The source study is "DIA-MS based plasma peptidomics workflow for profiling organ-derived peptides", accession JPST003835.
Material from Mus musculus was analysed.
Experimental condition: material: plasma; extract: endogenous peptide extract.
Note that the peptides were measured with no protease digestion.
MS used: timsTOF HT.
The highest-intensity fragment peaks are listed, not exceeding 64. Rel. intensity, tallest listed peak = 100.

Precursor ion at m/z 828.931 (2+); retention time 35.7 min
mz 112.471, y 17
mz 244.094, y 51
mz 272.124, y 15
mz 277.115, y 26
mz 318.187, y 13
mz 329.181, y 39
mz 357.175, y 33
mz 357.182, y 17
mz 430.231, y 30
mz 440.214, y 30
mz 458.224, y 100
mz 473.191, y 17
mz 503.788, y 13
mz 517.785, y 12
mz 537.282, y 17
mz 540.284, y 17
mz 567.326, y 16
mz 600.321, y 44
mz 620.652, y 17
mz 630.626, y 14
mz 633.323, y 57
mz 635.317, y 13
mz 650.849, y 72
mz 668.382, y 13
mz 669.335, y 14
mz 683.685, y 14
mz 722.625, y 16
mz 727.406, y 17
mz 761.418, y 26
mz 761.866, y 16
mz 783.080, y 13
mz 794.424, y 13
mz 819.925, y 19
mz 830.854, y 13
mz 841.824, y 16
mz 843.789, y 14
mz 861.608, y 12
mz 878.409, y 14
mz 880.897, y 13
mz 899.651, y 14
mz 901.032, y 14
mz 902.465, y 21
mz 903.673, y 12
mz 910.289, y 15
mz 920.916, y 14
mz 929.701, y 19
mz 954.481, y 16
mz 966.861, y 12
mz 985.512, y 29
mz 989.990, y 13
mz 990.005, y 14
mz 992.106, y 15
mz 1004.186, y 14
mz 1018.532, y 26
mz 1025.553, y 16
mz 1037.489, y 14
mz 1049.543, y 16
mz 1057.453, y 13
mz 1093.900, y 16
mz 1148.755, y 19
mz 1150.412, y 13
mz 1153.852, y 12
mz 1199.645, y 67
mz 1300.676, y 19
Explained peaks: 244.09 is b3, 272.12 is internal-AAE, 277.12 is y2-H2O, 329.18 is a4, 357.18 is b4, 430.23 is a5, 440.21 is b5-H2O, 458.22 is b5, 567.33 is internal-PNNLK, 600.32 is y11++, 633.32 is y6, 650.85 is y12++, 761.42 is y7, 819.93 is p-H2O++, 1199.65 is y11, 1300.68 is y12
Peptide candidates: {"DAGLTPNNLKPVAAEF": "fairly confident"}
Mods: none
Monoisotopic mass: 1655.8519 Da
Explained intensity: 47%
Protein: Serotransferrin (Tf, Q921I1)
Protein positions: 88-103
Taxon: Mus musculus
Precursor neutral mass: 1655.847 Da
Order not fixed by the main ion series: D1-G3, P6-L9, P11-F16